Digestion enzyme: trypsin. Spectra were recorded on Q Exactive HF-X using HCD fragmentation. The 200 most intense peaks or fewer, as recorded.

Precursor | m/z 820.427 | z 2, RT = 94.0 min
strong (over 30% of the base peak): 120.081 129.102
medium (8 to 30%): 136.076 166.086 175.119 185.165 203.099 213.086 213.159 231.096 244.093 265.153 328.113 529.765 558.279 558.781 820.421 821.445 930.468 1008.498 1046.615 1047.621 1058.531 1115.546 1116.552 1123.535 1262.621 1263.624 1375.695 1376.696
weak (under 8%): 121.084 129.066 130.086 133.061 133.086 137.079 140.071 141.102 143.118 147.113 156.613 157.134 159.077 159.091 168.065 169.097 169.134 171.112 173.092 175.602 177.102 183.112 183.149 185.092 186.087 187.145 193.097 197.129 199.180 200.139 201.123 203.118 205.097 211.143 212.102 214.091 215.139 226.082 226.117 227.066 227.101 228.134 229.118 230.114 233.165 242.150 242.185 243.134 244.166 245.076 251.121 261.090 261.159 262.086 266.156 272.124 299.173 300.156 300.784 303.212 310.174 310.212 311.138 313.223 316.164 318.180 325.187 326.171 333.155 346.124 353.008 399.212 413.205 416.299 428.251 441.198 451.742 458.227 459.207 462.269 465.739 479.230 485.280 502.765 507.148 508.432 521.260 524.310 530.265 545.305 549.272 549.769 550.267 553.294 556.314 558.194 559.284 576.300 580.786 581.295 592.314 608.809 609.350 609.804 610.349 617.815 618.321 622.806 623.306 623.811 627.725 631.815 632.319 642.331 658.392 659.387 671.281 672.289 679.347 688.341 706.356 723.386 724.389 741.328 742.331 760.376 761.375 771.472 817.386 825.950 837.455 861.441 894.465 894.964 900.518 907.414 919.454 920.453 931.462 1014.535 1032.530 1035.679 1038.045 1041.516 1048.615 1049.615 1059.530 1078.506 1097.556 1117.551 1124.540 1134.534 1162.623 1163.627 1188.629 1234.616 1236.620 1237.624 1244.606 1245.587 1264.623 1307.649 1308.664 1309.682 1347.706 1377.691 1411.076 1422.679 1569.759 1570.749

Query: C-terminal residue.
Phenylalanine, written F.

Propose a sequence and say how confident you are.
KLADQCTGLQGFLVF
Probability correct: 99%

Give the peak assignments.
120.08,imm F
1115.55,b11
558.28,b11^2+
265.15,y2
1262.62,b12
558.78,b11^2+ M+1
1116.55,b11 M+1
930.47,b9
1263.62,b12 M+1
166.09,y1
1375.70,b13
1058.53,b10
1376.70,b13 M+1
529.77,b10^2+
631.82,b12^2+
318.18,int GFL
121.08,imm F M+1
549.77,b11-NH3^2+
817.39,b8
1059.53,b10 M+1
1264.62,b12 M+2
530.27,b10^2+ M+1
549.27,b11-H2O^2+
623.31,b12-NH3^2+
1117.55,b11 M+2
333.16,int QGF
465.74,b9^2+
1234.62,a12
559.28,b11^2+ M+2
521.26,b10-NH3^2+
632.32,b12^2+ M+1
556.31,b5
760.38,b7
266.16,y2 M+1
1377.69,b13 M+2
428.25,b4
242.19,b2
1245.59,b12-NH3
313.22,b3
1347.71,a13
299.17,int GLQ
550.27,b11-NH3^2+ M+1
679.35,b13-H2O^2+
1097.56,b11-H2O
300.16,int LAD
1041.52,b10-NH3
623.81,b12-NH3^2+ M+1
622.81,b12-H2O^2+
761.38,b7 M+1
1244.61,b12-H2O
262.09,int CTG

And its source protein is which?
Tubulin alpha-1A chain (TUBA1A, Q71U36), residues 124 to 138 (other genes whose proteins hold it: 3).

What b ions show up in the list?
b2, b3, b4, b5, b7, b8, b9, b10, b11, b12 and b13.

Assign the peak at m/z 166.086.
That peak, m/z 166.086, is y1: the last residue (F), charge 1+.